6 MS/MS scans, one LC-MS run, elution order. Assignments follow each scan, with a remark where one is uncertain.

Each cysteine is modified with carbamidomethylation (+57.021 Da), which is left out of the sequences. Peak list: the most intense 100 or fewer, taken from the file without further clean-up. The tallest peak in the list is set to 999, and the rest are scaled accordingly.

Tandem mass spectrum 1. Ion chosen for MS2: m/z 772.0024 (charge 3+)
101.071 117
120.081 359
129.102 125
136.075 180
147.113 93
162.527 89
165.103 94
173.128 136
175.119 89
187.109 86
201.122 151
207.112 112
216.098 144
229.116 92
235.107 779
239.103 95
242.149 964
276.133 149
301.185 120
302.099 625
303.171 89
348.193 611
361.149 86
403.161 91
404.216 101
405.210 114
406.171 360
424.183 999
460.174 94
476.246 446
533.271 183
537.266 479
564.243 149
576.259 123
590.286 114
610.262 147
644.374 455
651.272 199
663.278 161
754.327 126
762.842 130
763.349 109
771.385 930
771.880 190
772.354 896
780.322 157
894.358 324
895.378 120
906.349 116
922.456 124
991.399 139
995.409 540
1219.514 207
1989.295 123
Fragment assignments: 101.071 = Q immonium | 120.081 = F immonium | 129.102 = y1-H2O | 136.075 = Y immonium | 147.113 = y1 | 276.133 = b2 | 404.216 = y3 | 564.243 = y4 | 576.259 = b4 | 610.262 = b10^2 | 651.272 = y5 | 780.322 = y6 | 894.358 = y7 | 991.399 = b8 | 995.409 = y8 | 1219.514 = b10
Match: FQYHPM[Oxidation]GNIDVTNESCQEK as its M+1 isotope [0.98]
PTMs: oxidation on M6
Share of listed intensity explained: 22%
Bonds covered: 11 of 18
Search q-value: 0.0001
Order not shown by the fragments: F1-Q2, Y3-H4, P5-N8, I9-D10, Q17-E18

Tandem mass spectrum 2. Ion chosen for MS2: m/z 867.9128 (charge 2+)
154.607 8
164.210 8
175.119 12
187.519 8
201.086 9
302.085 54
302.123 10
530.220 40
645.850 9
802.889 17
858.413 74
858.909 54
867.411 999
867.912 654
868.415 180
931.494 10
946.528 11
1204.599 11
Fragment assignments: 175.119 = y1 | 530.220 = b4 | 802.889 = y14^2 | 867.411 = prec^2 | 867.912 = prec^2+i | 868.415 = prec^2+2i | 1204.599 = y11
Match: EREDEESLVMAAQAR as its M+1 isotope [0.90]
PTMs: none
Share of listed intensity explained: 88%
Bonds covered: 3 of 14
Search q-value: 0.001
Order not shown by the fragments: R2-D4, E5-A14

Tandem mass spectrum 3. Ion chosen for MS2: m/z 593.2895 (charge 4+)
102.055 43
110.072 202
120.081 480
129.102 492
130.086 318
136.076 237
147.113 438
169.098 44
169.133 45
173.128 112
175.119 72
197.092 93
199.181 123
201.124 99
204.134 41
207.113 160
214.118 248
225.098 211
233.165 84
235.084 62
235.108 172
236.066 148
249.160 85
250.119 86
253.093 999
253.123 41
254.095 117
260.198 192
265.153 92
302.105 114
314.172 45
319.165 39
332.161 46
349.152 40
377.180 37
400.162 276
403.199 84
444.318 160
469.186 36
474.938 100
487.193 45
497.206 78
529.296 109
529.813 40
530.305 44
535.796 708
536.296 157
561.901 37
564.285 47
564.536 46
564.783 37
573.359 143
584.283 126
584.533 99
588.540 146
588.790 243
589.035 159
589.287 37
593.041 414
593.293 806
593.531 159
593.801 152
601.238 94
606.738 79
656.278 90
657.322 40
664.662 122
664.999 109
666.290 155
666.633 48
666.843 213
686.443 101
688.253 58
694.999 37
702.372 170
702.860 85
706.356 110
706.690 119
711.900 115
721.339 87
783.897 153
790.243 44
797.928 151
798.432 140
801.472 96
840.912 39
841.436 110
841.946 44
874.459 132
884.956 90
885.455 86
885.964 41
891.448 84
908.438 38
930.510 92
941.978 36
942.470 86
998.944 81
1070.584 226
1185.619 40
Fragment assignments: 102.055 = E immonium | 110.072 = H immonium | 120.081 = F immonium | 129.102 = y1-H2O | 130.086 = y1-NH3 | 147.113 = y1 | 207.113 = int(FS-CO) | 225.098 = a2 | 235.084 = b2-H2O | 235.108 = int(FS) | 253.093 = b2 | 254.095 = b2+i | 260.198 = y2 | 314.172 = int(LEA) | 349.152 = int(FSN) | 400.162 = b3 | 444.318 = y4 | 469.186 = b4-H2O | 474.938 = y12^3 | 487.193 = b4 | 529.813 = y9^2 | 561.901 = b15^3 | 564.285 = y20^4 | 564.536 = y20^4+i | 564.783 = y20^4+2i | 573.359 = y5 | 588.540 = prec-H2O^4 | 588.790 = prec-NH3^4 | 593.041 = prec^4 | 593.293 = prec^4+i | 601.238 = b5 | 606.738 = b11^2 | 656.278 = b12^2 | 657.322 = y18^3 | 666.290 = b18^3 | 686.443 = y6 | 706.356 = y19^3 | 706.690 = y19^3+i | 711.900 = y12^2 | 797.928 = y14^2 | 798.432 = y14^2+i | 801.472 = y7 | 841.436 = y15^2 | 884.956 = y16^2 | 885.455 = y16^2+i | 885.964 = y16^2+2i | 930.510 = y8 | 941.978 = y17^2 | 998.944 = b18^2
Match: DHFSNSSGDHQVKEDLEALIK as its M+1 isotope [0.99]
PTMs: none
Share of listed intensity explained: 60%
Bonds covered: 18 of 20
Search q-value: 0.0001
Order not shown by the fragments: G8-D9, H10-Q11

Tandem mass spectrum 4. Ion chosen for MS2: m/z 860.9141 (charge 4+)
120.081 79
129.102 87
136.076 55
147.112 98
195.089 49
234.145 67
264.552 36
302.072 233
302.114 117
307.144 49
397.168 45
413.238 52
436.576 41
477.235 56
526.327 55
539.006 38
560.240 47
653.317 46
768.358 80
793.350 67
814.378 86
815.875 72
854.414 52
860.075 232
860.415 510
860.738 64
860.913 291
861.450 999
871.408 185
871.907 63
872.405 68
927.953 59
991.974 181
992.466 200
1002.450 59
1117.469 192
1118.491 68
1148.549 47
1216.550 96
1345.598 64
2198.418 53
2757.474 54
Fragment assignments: 120.081 = F immonium | 129.102 = y1-H2O | 136.076 = Y immonium | 147.112 = y1 | 234.145 = y2 | 477.235 = y4 | 768.358 = y6 | 793.350 = b15^2 | 871.408 = b17^2 | 871.907 = b17^2+i | 872.405 = b17^2+2i | 927.953 = b18^2 | 991.974 = b20^2 | 1002.450 = y8 | 1117.469 = y9 | 1148.549 = y21-NH3^2 | 1216.550 = y10
Match: LTKPM[Oxidation]SHDGGSIETDVGLAGIQVDSFYQENSK as its M+1 isotope [0.50] / LTKPM[Oxidation]SHDGGSIETDVGLAGIQ[Deamidated]VDSFYQENSK [0.40]
A deamidated peptide is hard to tell from a heavier isotope of the unmodified one.

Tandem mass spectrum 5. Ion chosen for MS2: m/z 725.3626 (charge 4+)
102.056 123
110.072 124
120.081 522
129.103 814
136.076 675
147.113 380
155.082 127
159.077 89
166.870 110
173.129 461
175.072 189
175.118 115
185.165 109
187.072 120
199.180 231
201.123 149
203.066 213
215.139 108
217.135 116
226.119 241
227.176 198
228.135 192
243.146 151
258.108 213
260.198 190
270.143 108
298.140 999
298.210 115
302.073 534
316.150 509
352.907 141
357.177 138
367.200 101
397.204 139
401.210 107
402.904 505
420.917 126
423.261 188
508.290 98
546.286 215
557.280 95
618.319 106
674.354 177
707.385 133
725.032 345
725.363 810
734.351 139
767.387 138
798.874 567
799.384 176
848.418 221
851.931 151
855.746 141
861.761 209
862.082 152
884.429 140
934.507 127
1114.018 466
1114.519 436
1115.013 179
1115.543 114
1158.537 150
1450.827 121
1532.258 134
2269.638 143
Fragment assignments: 102.056 = E immonium | 110.072 = H immonium | 120.081 = F immonium | 129.103 = y1-H2O | 136.076 = Y immonium | 147.113 = y1 | 173.129 = int(SL-CO) | 175.072 = a2 | 199.180 = int(LL-CO) | 201.123 = int(SL) | 203.066 = b2 | 227.176 = int(LL) | 228.135 = int(LN) | 243.146 = int(NK) | 260.198 = y2 | 298.140 = b3-H2O | 316.150 = b3 | 423.261 = y3 | 557.280 = b10-H2O^2 | 734.351 = y12^2 | 798.874 = y13^2 | 1114.018 = y19^2 | 1114.519 = y19^2+i | 1115.013 = y19^2+2i
Match: DSLLNKPFSEAVEDMSHNLSM[Oxidation]IYLK as its M+1 isotope [0.45] / DSLLNKPFSEAVEDM[Oxidation]SHNLSMIYLK as its M+1 isotope [0.45]
Same sequence; the site is what is uncertain.

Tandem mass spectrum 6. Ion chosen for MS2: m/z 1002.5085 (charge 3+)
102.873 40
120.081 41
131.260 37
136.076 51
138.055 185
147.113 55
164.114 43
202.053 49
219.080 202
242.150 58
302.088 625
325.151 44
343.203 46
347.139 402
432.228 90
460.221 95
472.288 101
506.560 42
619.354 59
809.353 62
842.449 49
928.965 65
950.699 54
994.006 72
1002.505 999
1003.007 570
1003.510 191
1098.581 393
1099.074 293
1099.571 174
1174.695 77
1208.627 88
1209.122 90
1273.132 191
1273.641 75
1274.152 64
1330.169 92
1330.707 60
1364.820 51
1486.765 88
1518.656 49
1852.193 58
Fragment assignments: 120.081 = F immonium | 136.076 = Y immonium | 219.080 = b2 | 242.150 = int(QI) | 347.139 = b3 | 432.228 = a4 | 460.221 = b4 | 472.288 = y4 | 619.354 = y5 | 809.353 = b7 | 1098.581 = y20^2 | 1099.074 = y20^2+i | 1099.571 = y20^2+2i | 1208.627 = y22^2 | 1209.122 = y22^2+i | 1273.132 = y23^2 | 1273.641 = y23^2+i | 1274.152 = y23^2+2i | 1486.765 = y13
Match: AM[Oxidation]QIEGYPIEGLSIGGHETCIIFPSLR as its M+1 isotope [0.90]
PTMs: oxidation on M2
Share of listed intensity explained: 42%
Bonds covered: 8 of 26
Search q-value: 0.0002
Order not shown by the fragments: A1-M2, G6-Y7, P8-I14, G15-I22, P24-R27

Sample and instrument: Sample species: Arabidopsis thaliana. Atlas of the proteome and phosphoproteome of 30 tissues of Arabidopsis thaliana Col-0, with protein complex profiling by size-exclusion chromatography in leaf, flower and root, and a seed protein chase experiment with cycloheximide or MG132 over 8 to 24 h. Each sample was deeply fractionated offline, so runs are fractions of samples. The sample: strain: Columbia-0; genotype: wild type. Proteins were cut into peptides with trypsin. Recorded with HCD fragmentation (instrument: Q Exactive HF).